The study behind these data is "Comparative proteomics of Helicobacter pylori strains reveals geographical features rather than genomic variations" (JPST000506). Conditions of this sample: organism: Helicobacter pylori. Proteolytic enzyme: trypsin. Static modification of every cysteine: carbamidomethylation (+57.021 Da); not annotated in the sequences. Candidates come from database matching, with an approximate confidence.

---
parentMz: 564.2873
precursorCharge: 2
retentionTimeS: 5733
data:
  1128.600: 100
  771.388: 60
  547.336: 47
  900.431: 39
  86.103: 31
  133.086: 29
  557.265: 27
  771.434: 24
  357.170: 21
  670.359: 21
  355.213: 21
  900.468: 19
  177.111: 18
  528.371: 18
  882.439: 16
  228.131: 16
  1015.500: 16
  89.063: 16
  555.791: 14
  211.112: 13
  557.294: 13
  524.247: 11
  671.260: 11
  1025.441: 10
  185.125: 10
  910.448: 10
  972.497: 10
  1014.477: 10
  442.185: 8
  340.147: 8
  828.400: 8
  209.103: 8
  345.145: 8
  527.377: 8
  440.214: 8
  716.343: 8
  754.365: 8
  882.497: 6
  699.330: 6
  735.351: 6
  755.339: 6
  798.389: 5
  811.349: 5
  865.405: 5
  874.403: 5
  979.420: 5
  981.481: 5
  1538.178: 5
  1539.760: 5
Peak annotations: 771.388 -> y7, 900.431 -> y8, 557.265 -> y5, 357.170 -> b3, 670.359 -> y6, 355.213 -> y3, 882.439 -> y8-H2O, 228.131 -> b2, 211.112 -> b2-NH3, 1014.477 -> y9, 340.147 -> b3-NH3, 440.214 -> b4-H2O, 754.365 -> y7-NH3, 755.339 -> b7-H2O, 981.481 -> b9
Leading candidate: LNETLSDHAK
Confidence: almost certain
Runners-up: none found
Modified residues: none
Monoisotopic mass: 1126.5619 Da
Matched intensity: 35%
Backbone bonds with an ion: 7 of 9
Order taken from the database: S6-D7, H8-A9